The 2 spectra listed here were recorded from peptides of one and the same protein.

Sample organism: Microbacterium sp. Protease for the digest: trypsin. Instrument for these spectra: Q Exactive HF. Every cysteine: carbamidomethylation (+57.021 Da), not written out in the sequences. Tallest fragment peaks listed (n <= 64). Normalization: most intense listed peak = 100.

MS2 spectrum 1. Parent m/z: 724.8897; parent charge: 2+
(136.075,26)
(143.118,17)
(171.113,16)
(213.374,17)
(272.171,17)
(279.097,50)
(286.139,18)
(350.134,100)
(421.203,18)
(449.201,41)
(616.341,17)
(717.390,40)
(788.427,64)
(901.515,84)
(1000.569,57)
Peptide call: YDAVVIATGSTVPR (confident, 99%)
Fragment matches: Imm-Y 136.075, internal-AV-CO 143.118, internal-AV 171.113, y(2) 272.171, b(2) 279.097, internal-DAV 286.139, b(3) 350.134, b(4) 449.201, y(6) 616.341, y(7) 717.390, y(8) 788.427, y(9) 901.515, y(10) 1000.569

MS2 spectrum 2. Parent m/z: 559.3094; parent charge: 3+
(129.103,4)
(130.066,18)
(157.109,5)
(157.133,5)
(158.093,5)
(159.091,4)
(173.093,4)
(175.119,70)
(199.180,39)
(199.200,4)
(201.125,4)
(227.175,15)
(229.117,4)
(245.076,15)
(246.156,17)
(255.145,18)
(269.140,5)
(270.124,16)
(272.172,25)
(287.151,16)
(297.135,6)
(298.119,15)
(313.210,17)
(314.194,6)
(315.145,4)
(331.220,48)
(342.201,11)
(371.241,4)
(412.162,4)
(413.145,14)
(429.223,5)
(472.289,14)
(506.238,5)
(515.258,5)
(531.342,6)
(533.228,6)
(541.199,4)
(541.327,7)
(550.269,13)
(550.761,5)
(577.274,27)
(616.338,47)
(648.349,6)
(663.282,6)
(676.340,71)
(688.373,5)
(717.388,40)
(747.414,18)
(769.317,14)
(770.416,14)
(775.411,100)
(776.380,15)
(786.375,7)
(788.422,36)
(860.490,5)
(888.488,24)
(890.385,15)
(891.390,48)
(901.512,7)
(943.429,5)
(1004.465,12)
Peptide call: ARYDAVVIATGSTVPR (confident, 99%)
Fragment matches: y(1)-H2O 157.109, y(1)-NH3 158.093, internal-AT 173.093, y(1) 175.119, internal-TV 201.125, y(2)-NH3 255.145, y(2) 272.172, y(3) 371.241, y(4) 472.289, b(4) 506.238, y(11)-H2O(2+) 541.327, b(5) 577.274, y(6) 616.338, a(6) 648.349, b(6) 676.340, y(7) 717.388, a(7) 747.414, y(8)-H2O 770.416, b(7) 775.411, y(8) 788.422, b(8) 888.488, y(9) 901.512

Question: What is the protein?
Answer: Glutamate synthase subunit beta (NMQ05_08940, A0ACD4BB32, Microbacterium maritypicum).

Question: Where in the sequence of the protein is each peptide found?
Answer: ARYDAVVIATGSTVPR (228-243), YDAVVIATGSTVPR (230-243).

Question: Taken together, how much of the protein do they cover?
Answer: The protein has 488 residues and they cover 16 of them (3%).